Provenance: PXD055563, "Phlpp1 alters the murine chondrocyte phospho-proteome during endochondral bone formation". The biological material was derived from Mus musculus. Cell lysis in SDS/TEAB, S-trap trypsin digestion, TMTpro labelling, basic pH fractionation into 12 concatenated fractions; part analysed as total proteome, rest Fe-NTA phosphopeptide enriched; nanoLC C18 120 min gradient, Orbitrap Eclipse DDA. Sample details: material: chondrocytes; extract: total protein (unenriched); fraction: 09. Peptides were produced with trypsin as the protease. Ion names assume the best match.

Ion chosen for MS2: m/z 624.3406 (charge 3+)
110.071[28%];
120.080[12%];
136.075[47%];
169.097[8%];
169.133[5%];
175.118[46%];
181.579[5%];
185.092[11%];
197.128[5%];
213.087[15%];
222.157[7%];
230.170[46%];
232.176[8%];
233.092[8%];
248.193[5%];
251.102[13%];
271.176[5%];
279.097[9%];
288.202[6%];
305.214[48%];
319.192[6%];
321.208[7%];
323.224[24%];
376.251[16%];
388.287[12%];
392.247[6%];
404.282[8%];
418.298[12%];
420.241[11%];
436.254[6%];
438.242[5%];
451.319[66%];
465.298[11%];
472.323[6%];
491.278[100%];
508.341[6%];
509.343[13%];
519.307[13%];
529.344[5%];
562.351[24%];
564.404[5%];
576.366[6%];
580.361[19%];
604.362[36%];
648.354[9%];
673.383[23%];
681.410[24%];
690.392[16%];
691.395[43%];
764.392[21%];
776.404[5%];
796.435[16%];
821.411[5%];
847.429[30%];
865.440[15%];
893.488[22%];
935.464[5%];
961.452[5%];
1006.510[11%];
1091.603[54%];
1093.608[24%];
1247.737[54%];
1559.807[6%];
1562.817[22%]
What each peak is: 305.214 intact tag, 376.251 b1, 438.242 y5-18^2, 451.319 y1, 491.278 b2, 562.351 y2-18, 576.366 a3, 580.361 y2, 604.362 b3, 681.410 y3, 764.392 b4, 796.435 y4, 847.429 b5-18, 865.440 b5, 893.488 y5
Likeliest peptide: (tmtpro)-ADIC(cam)TLPDTEK(tmtpro)
Confidence: 0.99
Other contenders: none in contention
PTMs: a TMTpro tag on the N-terminus, carbamidomethylation on C4 and a TMTpro tag on K11; Mass error: -0.2 ppm; Matched intensity: 38%; From protein: Albumin (ALB, P02769); Observed mass: 1870.000 Da